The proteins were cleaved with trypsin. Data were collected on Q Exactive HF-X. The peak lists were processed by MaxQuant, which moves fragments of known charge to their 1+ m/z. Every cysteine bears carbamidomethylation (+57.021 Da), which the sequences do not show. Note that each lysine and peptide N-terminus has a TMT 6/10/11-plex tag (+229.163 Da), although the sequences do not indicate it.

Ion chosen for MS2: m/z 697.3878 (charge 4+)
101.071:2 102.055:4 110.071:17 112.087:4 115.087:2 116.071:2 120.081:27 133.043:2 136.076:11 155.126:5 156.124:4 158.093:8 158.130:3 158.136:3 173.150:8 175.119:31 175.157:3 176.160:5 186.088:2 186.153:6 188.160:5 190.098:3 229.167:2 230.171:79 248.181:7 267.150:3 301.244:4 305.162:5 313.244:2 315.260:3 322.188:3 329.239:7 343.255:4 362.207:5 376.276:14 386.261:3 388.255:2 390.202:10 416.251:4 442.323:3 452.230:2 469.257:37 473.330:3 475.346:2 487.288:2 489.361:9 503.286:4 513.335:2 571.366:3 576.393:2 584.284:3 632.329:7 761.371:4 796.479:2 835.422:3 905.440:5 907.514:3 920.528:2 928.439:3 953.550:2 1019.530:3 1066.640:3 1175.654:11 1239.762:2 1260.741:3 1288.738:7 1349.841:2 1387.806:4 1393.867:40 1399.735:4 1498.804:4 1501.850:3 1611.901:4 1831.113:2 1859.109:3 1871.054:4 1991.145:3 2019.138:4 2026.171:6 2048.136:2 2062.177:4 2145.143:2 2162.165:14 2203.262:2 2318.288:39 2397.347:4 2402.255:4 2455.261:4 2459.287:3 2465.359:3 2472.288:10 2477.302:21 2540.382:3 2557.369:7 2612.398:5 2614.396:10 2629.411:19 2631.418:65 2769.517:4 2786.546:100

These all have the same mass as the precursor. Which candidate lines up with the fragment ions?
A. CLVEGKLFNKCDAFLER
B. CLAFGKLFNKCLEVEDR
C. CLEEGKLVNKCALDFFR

Option C. For the b and y ions, the match counts are 5 for A, 5 for B and 23 for C.

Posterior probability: 99%
Fragment ions:
102.055	E immonium
112.087	R-NH3 immonium
120.081	F immonium
133.043	C(cam) immonium
158.093	y(1)-NH3
175.119	y(1)
230.171	tag ion
305.162	y(2)-NH3
322.188	y(2)
362.207	a(1)
390.202	b(1)
452.230	y(3)-NH3
469.257	y(3)
503.286	b(2)
584.284	y(4)
632.329	b(3)
761.371	b(4)
928.439	y(7)
1175.654	b(6)
1260.741	a(7)
1288.738	b(7)
1387.806	b(8)
1399.735	y(9)
1498.804	y(10)
1501.850	b(9)
1611.901	y(11)
1831.113	a(10)
1859.109	b(10)
1991.145	a(11)
2019.138	b(11)
2026.171	y(13)
2203.262	b(13)
2318.288	b(14)
2397.347	y(16)
2465.359	b(15)
2786.546	prec